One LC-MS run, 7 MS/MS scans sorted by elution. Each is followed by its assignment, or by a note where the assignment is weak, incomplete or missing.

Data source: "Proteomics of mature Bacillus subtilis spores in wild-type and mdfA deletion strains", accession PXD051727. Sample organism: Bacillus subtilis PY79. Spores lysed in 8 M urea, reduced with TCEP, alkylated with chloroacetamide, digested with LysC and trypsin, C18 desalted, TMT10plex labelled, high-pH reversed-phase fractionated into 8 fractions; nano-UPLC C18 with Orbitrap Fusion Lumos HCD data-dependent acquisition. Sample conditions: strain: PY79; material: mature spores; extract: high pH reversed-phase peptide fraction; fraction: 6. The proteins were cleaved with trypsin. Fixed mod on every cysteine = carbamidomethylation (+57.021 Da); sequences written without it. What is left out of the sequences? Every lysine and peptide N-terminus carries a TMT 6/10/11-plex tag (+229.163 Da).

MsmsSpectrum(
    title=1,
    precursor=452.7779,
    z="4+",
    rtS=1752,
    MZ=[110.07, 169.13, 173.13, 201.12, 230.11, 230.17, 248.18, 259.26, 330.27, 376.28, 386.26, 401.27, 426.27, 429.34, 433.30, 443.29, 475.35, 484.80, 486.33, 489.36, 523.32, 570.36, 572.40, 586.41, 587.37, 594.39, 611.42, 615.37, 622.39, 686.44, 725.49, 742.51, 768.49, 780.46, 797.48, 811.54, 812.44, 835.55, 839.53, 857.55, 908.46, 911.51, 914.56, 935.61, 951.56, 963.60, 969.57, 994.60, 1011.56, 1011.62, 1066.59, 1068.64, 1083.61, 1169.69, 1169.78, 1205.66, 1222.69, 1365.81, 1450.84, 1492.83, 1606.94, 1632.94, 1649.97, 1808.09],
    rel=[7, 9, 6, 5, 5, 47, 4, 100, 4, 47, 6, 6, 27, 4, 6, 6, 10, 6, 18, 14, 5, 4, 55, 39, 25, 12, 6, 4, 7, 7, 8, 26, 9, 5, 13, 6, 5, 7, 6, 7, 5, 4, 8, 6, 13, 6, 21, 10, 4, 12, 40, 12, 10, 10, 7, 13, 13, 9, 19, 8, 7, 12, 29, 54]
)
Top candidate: GRPVTGPGN(deam)RPLK, probability 99%
Cleavages seen: 10 of 12
Species: Bacillus subtilis
Neutral mass: 1807.082 Da
Annotation: [(1808.09, "precursor"), (230.17, "whole tag"), (376.28, "y1"), (1066.59, "b9"), (586.41, "y3"), (426.27, "b2-NH3"), (742.51, "y4"), (489.36, "y2"), (951.56, "b8"), (1205.66, "b10-NH3"), (1222.69, "b10"), (797.48, "b6"), (1011.62, "y7"), (1068.64, "y8"), (1169.69, "y9"), (1365.81, "y11"), (914.56, "y6"), (725.49, "y4-NH3"), (622.39, "b4-NH3"), (857.55, "y5"), (443.29, "b2"), (780.46, "b6-NH3"), (523.32, "b3-NH3")]

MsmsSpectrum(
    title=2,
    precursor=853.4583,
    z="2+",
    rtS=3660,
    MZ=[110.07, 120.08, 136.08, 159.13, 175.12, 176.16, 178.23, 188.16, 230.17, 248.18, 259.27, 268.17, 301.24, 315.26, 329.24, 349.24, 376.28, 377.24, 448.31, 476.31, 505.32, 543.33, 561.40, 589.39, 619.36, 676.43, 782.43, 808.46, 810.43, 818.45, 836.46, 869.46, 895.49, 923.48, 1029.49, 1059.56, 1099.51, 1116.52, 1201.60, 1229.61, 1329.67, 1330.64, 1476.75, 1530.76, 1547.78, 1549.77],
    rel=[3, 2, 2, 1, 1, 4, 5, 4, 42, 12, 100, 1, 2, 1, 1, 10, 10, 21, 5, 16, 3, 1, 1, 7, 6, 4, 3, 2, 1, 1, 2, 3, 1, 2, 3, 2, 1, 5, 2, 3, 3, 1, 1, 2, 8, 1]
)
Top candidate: FVLSCSYNEK selected as M+1, probability 99%
Cleavages seen: 9 of 9
Species: Bacillus subtilis
Neutral mass: 1704.902 Da (M+1 peak)
Annotation: [(230.17, "whole tag"), (377.24, "b1"), (476.31, "b2"), (349.24, "a1"), (376.28, "y1"), (589.39, "b3"), (619.36, "y3"), (448.31, "a2"), (1116.52, "y7"), (676.43, "b4"), (1229.61, "y8"), (869.46, "y5"), (505.32, "y2"), (1029.49, "y6"), (782.43, "y4"), (923.48, "b6"), (808.46, "a5"), (120.08, "F immonium"), (836.46, "b5"), (136.08, "Y immonium"), (561.40, "a3"), (895.49, "a6")]

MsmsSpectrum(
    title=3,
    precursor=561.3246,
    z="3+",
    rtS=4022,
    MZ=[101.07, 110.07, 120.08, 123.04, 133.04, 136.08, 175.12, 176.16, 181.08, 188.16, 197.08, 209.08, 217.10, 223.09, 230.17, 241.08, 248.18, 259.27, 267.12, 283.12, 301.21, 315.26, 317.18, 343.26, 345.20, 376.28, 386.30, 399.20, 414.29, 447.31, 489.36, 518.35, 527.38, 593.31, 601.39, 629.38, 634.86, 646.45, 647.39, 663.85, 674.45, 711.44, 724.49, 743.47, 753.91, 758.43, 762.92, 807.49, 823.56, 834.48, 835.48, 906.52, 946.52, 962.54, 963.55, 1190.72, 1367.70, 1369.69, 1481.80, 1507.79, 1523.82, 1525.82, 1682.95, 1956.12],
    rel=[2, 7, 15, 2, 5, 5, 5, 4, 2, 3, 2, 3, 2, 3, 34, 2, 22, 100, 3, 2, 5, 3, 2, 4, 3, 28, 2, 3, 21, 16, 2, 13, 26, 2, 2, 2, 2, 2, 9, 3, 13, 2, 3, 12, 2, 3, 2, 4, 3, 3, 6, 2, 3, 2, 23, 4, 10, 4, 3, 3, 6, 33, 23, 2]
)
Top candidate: ALLFCAQEAAK selected as M+2, probability 99%
Cleavages seen: 9 of 10
Species: Bacillus subtilis
Neutral mass: 1680.952 Da (M+2 peak)
Annotation: [(230.17, "whole tag"), (376.28, "y1"), (527.38, "b3"), (414.29, "b2"), (447.31, "y2"), (120.08, "F immonium"), (674.45, "b4"), (518.35, "y3"), (647.39, "y4"), (835.48, "b5 iso1"), (133.04, "C(cam) immonium"), (301.21, "b1"), (834.48, "b5"), (758.43, "y5-NH3"), (101.07, "Q immonium"), (386.30, "a2"), (629.38, "y4-H2O"), (646.45, "a4")]

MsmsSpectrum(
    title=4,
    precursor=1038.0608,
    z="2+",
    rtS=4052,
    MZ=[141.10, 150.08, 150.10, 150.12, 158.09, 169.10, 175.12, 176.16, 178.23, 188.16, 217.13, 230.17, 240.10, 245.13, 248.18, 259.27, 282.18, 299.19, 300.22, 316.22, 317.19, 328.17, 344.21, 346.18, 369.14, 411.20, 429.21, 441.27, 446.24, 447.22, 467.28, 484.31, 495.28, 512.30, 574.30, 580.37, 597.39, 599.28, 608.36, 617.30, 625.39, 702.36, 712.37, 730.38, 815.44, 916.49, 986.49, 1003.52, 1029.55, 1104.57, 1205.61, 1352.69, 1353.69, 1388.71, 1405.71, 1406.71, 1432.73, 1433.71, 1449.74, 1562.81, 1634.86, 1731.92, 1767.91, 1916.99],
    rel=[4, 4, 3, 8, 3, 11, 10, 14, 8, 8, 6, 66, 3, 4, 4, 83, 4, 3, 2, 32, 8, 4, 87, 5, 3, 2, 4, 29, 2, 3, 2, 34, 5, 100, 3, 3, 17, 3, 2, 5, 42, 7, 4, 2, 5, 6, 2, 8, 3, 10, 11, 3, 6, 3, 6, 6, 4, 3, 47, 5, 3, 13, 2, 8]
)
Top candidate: NPALPFTTSTLQQEAAR selected as M+1, probability 99%
Cleavages seen: 15 of 16
Species: Bacillus subtilis
Neutral mass: 2074.107 Da (M+1 peak)
Annotation: [(512.30, "b3"), (344.21, "b1"), (230.17, "whole tag"), (1449.74, "y13"), (625.39, "b4"), (484.31, "a3"), (316.22, "a1"), (441.27, "b2"), (597.39, "a4"), (1205.61, "y11"), (169.10, "int PA"), (175.12, "y1"), (1104.57, "y10"), (1003.52, "y9"), (317.19, "y3"), (702.36, "y6"), (916.49, "y8"), (217.13, "int PF-CO"), (1353.69, "y12 iso1"), (495.28, "b3-NH3"), (346.18, "int PFT"), (815.44, "y7"), (1562.81, "y14"), (141.10, "int PA-CO"), (328.17, "int PFT-H2O"), (429.21, "y4-NH3"), (245.13, "int PF"), (282.18, "int PAL"), (158.09, "y1-NH3"), (447.22, "int PFTT"), (574.30, "y5"), (1352.69, "y12"), (446.24, "y4"), (986.49, "y9-NH3"), (608.36, "b4-NH3")]

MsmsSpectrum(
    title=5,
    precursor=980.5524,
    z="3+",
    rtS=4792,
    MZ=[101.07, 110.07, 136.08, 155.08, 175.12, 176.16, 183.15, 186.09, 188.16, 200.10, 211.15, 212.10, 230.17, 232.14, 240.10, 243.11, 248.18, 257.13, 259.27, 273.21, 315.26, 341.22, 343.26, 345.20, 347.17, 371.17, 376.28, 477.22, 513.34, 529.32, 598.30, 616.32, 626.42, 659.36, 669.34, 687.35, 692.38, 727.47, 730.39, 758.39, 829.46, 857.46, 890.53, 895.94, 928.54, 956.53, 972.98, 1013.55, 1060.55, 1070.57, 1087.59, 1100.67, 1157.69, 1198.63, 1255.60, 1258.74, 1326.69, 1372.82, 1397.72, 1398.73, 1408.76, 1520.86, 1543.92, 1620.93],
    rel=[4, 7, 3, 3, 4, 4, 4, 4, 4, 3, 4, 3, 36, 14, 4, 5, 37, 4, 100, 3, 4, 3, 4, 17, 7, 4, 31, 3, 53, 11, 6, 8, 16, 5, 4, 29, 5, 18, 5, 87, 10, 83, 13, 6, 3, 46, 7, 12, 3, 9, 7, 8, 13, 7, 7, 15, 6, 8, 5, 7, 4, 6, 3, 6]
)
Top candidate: DPSSAAVVGGQQAGLLTGPLYTIHK selected as M+1, probability 99%
Cleavages seen: 19 of 24
Species: Bacillus subtilis
Neutral mass: 2938.635 Da (M+1 peak)
Annotation: [(758.39, "b6"), (857.46, "b7"), (513.34, "y2"), (956.53, "b8"), (230.17, "whole tag"), (376.28, "y1"), (687.35, "b5"), (727.47, "y4"), (345.20, "b1"), (626.42, "y3"), (1258.74, "y9"), (890.53, "y5"), (1157.69, "y8"), (1013.55, "b9"), (829.46, "a7"), (1070.57, "b10"), (1100.67, "y7"), (616.32, "b4"), (1198.63, "b11"), (1398.73, "b13 iso1"), (110.07, "H immonium"), (1326.69, "b12"), (598.30, "b4-H2O"), (243.11, "int GGQ"), (1397.72, "b13"), (730.39, "a6"), (659.36, "a5"), (371.17, "int GGQQ"), (669.34, "b5-H2O"), (101.07, "Q immonium"), (211.15, "int PL"), (183.15, "int PL-CO"), (257.13, "int QQ"), (186.09, "int GQ"), (200.10, "int QA"), (136.08, "Y immonium"), (341.22, "int AAVV"), (928.54, "a8"), (155.08, "int GP")]

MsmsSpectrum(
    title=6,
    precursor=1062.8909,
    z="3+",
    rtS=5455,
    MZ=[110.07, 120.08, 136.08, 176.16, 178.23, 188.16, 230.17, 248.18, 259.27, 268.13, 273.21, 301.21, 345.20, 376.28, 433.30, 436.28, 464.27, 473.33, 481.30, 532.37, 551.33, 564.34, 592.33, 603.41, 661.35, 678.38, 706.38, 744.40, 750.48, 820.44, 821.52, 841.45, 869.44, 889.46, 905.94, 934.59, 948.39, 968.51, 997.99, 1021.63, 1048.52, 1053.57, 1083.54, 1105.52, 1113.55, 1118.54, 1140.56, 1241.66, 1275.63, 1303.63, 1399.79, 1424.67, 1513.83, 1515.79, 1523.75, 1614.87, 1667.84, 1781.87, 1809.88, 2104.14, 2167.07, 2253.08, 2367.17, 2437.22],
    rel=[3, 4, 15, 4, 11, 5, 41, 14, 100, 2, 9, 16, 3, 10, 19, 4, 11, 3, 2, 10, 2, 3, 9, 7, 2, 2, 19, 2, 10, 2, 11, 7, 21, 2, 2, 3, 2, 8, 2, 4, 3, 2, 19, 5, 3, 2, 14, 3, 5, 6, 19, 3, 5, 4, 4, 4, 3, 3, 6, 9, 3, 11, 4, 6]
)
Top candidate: unidentified
Neutral mass: 3185.651 Da

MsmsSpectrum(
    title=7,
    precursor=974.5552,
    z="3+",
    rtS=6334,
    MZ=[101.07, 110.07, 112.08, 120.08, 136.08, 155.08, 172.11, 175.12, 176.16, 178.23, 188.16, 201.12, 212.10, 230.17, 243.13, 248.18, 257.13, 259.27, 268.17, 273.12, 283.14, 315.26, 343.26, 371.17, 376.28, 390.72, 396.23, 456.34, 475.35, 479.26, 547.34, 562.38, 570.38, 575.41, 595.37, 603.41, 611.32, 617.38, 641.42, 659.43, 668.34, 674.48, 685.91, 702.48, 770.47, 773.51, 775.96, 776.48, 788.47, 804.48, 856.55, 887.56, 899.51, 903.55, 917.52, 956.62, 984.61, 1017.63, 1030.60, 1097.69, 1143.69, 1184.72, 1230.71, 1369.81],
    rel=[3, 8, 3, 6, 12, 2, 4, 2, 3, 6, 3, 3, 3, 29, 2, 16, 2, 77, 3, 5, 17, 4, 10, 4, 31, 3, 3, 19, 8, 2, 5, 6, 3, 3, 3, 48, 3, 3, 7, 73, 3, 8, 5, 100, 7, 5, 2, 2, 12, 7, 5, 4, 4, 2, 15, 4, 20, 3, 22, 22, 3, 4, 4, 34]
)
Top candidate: LLFVPGQLSQGAYSSIIEEPSVK selected as M+1, probability 99%
Cleavages seen: 18 of 22
Species: Bacillus subtilis
Neutral mass: 2920.644 Da (M+1 peak)
Annotation: [(702.48, "b4"), (659.43, "y4"), (603.41, "b3"), (1369.81, "b11"), (376.28, "y1"), (230.17, "whole tag"), (1030.60, "y7"), (1097.69, "b8"), (984.61, "b7"), (456.34, "b2"), (283.14, "int PGQ"), (917.52, "y6"), (788.47, "y5"), (136.08, "Y immonium"), (343.26, "b1"), (475.35, "y2"), (674.48, "a4"), (641.42, "y4-H2O"), (770.47, "y5-H2O"), (120.08, "F immonium"), (562.38, "y3"), (856.55, "b6"), (273.12, "int SQG"), (1184.72, "b9"), (956.62, "a7"), (899.51, "y6-H2O"), (1230.71, "y9"), (315.26, "a1"), (396.23, "int PGQL"), (1143.69, "y8"), (611.32, "int PGQLSQ"), (201.12, "int LS"), (575.41, "a3"), (101.07, "Q immonium"), (257.13, "int QGA"), (155.08, "int PG"), (243.13, "int IE")]